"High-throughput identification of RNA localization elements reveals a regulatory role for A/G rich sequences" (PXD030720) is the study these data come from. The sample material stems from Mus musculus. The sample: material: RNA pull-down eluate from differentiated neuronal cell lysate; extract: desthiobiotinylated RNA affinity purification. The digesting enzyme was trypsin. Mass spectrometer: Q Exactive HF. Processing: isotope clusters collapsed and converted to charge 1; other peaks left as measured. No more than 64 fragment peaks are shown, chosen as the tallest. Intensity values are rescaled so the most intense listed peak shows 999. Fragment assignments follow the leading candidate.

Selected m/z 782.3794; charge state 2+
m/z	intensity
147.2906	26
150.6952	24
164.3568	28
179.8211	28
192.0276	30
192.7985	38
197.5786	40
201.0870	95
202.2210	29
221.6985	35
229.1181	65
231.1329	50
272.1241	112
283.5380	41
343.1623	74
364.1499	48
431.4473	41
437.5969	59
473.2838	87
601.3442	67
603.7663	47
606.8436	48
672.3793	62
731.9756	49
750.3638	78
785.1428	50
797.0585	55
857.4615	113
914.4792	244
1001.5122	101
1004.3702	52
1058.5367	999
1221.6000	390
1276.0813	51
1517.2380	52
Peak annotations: y5 at 473.2838, y7 at 601.3442, y8 at 672.3793, y11 at 857.4615, y12 at 914.4792, y13 at 1001.5122, y14 at 1058.5367, y15 at 1221.6000, b2 at 201.0870, b3 at 272.1241, b4 at 343.1623
Best hit: EAAAYGSGGGAAGAGLAGR, 0.99
PTMs: none | Chemical formula: C64H102N22O24 | Mass error: +0.3 ppm | Matched intensity: 69% | Backbone bonds with an ion: 10 of 18 | Organism: Mus musculus | Order not fixed by the main ion series: E1-A2, G9-A11, G13-A14, G15-R19